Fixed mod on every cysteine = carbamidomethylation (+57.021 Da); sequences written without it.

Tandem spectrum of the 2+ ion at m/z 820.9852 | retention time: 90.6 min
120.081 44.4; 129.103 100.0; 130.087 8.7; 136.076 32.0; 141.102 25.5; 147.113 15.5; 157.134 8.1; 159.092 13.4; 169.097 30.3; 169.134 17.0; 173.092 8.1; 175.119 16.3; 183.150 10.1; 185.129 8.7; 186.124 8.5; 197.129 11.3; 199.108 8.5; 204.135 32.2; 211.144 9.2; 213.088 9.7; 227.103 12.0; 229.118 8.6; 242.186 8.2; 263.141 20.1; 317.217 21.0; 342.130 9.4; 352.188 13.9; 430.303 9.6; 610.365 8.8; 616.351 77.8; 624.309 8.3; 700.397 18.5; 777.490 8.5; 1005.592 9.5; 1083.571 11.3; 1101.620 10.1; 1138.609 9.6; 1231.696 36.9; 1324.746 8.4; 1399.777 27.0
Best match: KLPAPEDLTFVLIGK
Confidence: secure, 99%
Lower-ranked matches: nothing close
Modifications: none
Elemental formula: C78H129N17O21
Mass error: +0.6 ppm
Bond coverage: 8 of 14
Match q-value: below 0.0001
Protein match: Peptidase, M16 (Pitrilysin) family (MXAN_0792, Q1DE68)
Position in protein: 442-456
Protein's organism: Myxococcus xanthus
Residues the ladder does not order: K1-L2, P3-A4, P5-E6, D7-L8, T9-V11
Peak identities: 129.103 -> y1-H2O+ | 616.351 -> y11++ | 120.081 -> immonium F | 1231.696 -> y11+ | 204.135 -> y2+ | 169.097 -> internal PA | 1399.777 -> y13+ | 141.102 -> internal PA-CO | 317.217 -> y3+ | 700.397 -> y13++ | 147.113 -> y1+ | 227.103 -> internal PE | 183.150 -> internal LP-CO | 430.303 -> y4+ | 1005.592 -> y9+ | 342.130 -> internal PED | 211.144 -> internal LP | 130.087 -> y1-NH3+ | 229.118 -> internal DL | 199.108 -> internal PE-CO | 186.124 -> y2-H2O+ | 777.490 -> y7+ | 1324.746 -> b12+ | 242.186 -> b2+

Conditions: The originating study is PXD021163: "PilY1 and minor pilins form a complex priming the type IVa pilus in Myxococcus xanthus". Sample origin: Myxococcus xanthus DK 1622. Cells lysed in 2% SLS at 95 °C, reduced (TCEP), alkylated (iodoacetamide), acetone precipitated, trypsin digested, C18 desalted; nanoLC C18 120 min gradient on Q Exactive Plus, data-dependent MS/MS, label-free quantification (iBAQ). Recorded for this sample: strain: DK1622 derivative. Digestion: trypsin.